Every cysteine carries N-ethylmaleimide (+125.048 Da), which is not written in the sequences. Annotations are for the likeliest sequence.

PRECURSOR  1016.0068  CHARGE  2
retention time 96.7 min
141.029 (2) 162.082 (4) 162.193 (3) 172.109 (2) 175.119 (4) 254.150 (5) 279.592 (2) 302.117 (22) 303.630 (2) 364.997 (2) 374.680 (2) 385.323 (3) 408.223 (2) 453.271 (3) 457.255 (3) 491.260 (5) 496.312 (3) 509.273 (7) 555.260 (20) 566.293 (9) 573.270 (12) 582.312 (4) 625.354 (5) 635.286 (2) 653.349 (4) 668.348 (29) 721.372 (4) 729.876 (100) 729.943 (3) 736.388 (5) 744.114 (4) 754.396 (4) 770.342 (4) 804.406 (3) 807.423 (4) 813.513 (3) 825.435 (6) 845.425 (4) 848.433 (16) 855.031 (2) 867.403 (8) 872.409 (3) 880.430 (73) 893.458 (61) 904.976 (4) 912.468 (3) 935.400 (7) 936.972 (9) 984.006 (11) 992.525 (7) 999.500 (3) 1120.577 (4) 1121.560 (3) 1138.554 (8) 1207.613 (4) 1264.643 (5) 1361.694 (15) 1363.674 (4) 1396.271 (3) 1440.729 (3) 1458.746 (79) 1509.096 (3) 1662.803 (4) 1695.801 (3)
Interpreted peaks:
m/z 175.12: y1
m/z 457.26: y4
m/z 668.35: y7
m/z 893.46: y9
m/z 992.53: y10
m/z 1120.58: y11
m/z 1207.61: y12
m/z 1264.64: y13
m/z 1361.69: y14
m/z 1458.75: y15
m/z 729.88: y15(2+)
m/z 1662.80: y17
m/z 880.43: y18(2+)
m/z 936.97: y19(2+)
m/z 573.27: b6
m/z 1138.55: b12
m/z 1363.67: b14
m/z 1440.73: y15-18
m/z 848.43: y18-64(2+)
m/z 904.98: y19-64(2+)
m/z 254.15: b3-18
m/z 408.22: b5-18
m/z 509.27: b6-64
m/z 555.26: b6-18
m/z 984.01: parent-64(2+)
m/z 302.12: internal PGM(ox)
m/z 566.29: internal PPGSQV
Assignment: GTLPGM(ox)PPGSQVPQPGGGPQR
Estimated confidence: 0.99
Next best: -
Mods: oxidation on M6
Theoretical neutral mass: 2030.0004 Da
Share of listed intensity explained: 80%
Precursor neutral mass: 2029.999 Da
Order not fixed by the main ion series: G1-T2, G5-M6, P13-Q14, P15-G17, G18-Q20

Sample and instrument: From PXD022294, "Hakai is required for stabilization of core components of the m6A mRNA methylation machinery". The sample material stems from Drosophila melanogaster. Sample details: strain: S2R+; material: cells; genotype: control knockdown (lacZ dsRNA). Proteins were proteolysed with trypsin. Measured on Q Exactive Plus (HCD).